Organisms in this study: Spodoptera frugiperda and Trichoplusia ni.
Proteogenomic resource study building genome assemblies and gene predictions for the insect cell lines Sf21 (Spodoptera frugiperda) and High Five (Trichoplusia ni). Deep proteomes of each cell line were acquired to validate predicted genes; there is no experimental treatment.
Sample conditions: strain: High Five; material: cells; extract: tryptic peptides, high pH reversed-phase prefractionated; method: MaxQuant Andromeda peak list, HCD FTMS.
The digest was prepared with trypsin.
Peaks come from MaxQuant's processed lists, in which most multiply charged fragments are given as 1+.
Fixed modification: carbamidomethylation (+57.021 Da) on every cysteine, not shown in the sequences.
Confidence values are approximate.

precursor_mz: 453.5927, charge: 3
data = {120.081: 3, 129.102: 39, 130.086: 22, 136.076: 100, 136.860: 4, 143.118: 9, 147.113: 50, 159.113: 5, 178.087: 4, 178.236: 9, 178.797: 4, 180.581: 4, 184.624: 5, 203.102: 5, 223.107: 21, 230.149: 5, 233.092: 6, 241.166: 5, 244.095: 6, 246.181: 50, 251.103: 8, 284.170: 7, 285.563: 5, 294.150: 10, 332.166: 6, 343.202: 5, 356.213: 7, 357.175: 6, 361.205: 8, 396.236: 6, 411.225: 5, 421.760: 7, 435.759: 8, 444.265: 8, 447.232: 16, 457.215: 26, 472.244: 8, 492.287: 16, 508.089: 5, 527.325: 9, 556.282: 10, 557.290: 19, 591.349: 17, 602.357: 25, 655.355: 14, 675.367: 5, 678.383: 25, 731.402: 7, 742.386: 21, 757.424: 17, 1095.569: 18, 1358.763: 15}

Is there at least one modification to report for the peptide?
No, there is none to report.

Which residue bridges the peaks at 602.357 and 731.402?
Measured gap 129.045 versus residue mass 129.043: a match to glutamate (E).

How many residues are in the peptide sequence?
11 residues.

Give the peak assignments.
147.113 = y1, 246.181 = y2, 361.205 = y3, 602.357 = y5, 731.402 = y6, 527.325 = b4, 757.424 = b6, 435.759 = b7^2+, 557.290 = b9^2+, 129.102 = y1-H2O, 130.086 = y1-NH3, 343.202 = y3-H2O, 472.244 = y4-NH3, 1095.569 = b9-H2O, 1358.763 = prec, 357.175 = internal-LQD

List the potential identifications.
RKLETELQDVK (prob. 99%)

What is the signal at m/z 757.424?
m/z 757.424 is labelled b6, which refers to the first 6 residues (RKLETE), charge 1+.

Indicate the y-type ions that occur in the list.
y1, y2, y3, y5 and y6.